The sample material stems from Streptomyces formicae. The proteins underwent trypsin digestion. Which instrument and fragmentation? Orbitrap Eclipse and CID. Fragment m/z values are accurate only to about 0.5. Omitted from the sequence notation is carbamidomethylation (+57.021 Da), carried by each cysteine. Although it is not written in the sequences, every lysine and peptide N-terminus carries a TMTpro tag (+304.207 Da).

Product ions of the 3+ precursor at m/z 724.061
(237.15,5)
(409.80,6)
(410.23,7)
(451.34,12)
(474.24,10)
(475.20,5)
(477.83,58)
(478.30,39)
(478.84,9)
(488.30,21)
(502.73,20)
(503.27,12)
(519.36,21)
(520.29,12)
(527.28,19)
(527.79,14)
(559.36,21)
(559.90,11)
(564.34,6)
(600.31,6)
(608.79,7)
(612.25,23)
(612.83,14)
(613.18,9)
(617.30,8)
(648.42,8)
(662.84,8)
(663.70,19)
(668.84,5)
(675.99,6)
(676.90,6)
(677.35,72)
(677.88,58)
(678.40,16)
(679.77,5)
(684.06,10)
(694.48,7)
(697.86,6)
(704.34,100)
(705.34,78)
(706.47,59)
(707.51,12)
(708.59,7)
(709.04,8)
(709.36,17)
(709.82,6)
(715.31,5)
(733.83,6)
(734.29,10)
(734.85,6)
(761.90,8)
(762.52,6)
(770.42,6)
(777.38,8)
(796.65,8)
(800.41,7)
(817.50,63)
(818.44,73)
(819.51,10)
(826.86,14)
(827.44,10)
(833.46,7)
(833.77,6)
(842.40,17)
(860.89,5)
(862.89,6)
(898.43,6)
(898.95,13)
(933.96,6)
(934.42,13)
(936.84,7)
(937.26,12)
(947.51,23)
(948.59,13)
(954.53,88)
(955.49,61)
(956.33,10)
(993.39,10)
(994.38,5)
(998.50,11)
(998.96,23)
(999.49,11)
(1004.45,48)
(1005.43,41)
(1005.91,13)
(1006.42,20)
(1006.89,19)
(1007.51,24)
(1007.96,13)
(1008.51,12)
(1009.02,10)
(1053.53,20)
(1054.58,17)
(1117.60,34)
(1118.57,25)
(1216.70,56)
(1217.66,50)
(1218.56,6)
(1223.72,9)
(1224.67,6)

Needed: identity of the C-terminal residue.
Arginine, symbol R.

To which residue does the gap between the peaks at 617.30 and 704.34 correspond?
Measured gap 87.04 versus residue mass 87.03: a match to serine (S).

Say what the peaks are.
488.30	y4
617.30	y5 +E
704.34	y6 +S
817.50	y7 +I
954.53	y8 +H
477.83	y8^2
1053.53	y9 +V
527.28	y9^2
1223.72	y11 +GL
612.25	y11^2
676.90	y12^2 +E
761.90	y14^2 +GI
519.36	b2 +VD
648.42	b3 +E
818.44	b5 +GI
947.51	b6 +E
1004.45	b7 +G
1117.60	b8 +L
559.36	b8^2
1216.70	b9 +V
608.79	b9^2
777.38	b12^2 +HIS
898.95	b14^2 +EL
933.96	b15^2 +A
998.50	b16^2 +E
819.51	b5 isotope
948.59	b6 isotope
955.49	y8 isotope
1118.57	b8 isotope
1217.66	b9 isotope
1224.67	y11 isotope

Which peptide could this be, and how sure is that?
VDEGIEGLVHISELAER [99%]

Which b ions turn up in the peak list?
b2, b3, b5, b6, b7, b8, b9, b12, b14, b15 and b16.

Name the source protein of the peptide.
Small ribosomal subunit protein bS1 (KY5_1952c, A0A291Q595), residues 316 to 332 (shared; other genes: 1).